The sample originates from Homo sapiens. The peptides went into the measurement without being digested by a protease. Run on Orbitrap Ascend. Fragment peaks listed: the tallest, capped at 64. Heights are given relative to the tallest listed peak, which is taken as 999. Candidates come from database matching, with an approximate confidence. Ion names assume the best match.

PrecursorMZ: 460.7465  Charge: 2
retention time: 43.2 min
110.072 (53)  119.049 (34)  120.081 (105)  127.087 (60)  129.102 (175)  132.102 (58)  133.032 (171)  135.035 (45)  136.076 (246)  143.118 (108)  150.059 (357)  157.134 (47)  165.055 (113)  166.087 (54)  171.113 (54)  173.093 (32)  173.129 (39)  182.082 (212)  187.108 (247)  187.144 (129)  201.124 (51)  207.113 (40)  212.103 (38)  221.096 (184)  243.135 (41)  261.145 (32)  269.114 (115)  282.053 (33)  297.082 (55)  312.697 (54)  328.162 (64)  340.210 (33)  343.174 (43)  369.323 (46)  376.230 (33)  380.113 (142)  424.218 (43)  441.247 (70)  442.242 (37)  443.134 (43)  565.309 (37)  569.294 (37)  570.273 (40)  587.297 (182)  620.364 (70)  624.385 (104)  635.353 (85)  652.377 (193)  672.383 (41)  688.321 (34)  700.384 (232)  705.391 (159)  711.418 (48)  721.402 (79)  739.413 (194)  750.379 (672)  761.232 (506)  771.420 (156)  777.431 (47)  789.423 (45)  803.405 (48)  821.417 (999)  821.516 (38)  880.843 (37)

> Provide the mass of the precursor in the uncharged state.
919.478 Da, the result of (m/z minus 1.00728) times 2.

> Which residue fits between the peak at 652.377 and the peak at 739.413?
The spacing comes out at 87.036. That corresponds to serine (S), residue mass 87.032.

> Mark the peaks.
immonium Y at 136.076, a(2) at 143.118, b(2) at 171.113, y(1) at 182.082, y(2) at 269.114, a(6) at 624.385, b(6)-17 at 635.353, b(6) at 652.377, a(7) at 711.418, b(7)-18 at 721.402, b(7) at 739.413, y(6) at 750.379, y(7)-18 at 803.405, y(7) at 821.417

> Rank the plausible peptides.
  VAERPVSY - 95%

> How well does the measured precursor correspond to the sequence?
theoretical_mz=460.7454; error=+2.3 ppm.